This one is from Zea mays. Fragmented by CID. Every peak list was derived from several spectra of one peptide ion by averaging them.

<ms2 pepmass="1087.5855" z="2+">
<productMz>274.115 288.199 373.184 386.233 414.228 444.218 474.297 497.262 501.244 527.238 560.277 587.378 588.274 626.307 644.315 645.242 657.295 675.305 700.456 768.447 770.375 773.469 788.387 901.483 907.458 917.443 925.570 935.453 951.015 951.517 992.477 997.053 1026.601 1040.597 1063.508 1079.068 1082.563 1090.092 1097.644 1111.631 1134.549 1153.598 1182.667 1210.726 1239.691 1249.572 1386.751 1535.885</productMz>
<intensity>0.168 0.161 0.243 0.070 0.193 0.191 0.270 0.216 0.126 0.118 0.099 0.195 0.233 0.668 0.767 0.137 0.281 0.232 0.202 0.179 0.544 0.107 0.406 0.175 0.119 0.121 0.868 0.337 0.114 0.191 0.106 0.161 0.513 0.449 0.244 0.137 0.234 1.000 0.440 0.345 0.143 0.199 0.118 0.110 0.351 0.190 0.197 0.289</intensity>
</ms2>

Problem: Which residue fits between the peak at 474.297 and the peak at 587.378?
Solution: With a residue mass of 113.084, leucine or isoleucine (L/I) matches the gap of 113.081.

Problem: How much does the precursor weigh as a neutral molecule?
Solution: The expression (m/z − 1.00728) × 2 evaluates to 2173.156 Da.

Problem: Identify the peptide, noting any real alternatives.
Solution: C[+57.0215]IVAGSSIFGAADPGAIISVLR (99%)

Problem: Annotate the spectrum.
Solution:
288.199 → y2
474.297 → y4
587.378 → y5
700.456 → y6
925.570 → y9
1040.597 → y10
1111.631 → y11
1182.667 → y12
1239.691 → y13
1386.751 → y14
901.483 → y19++
951.015 → y20++
274.115 → b2
373.184 → b3
444.218 → b4
501.244 → b5
588.274 → b6
675.305 → b7
788.387 → b8
935.453 → b9
992.477 → b10
1063.508 → b11
1134.549 → b12
1249.572 → b13
657.295 → b7-H2O
770.375 → b8-H2O
917.443 → b9-H2O
560.277 → a6
907.458 → a9
1079.068 → p-NH3++
951.517 → y20++ 13C